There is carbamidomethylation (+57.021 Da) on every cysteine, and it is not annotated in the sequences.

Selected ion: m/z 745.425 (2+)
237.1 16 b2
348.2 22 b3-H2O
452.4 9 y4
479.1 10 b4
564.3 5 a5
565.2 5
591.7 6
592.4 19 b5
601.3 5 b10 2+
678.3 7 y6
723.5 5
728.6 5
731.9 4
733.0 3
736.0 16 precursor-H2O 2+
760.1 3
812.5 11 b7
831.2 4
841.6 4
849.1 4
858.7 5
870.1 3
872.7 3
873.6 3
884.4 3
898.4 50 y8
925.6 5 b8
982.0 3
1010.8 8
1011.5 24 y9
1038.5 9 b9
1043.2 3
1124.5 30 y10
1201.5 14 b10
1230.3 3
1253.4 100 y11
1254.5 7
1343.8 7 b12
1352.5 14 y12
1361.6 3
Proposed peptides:
#1 HVEILGYLLYAAK (0.99)
Modifications: none
Chemical formula: C72H112N16O18
Theoretical neutral mass: 1488.8341 Da
Bond coverage: 10 of 12

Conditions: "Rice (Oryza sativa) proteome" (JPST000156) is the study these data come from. Species sampled: Oryza sativa. The protease here was trypsin. Data acquired on LTQ Orbitrap. The fragment scans are low resolution (about ±0.5 m/z).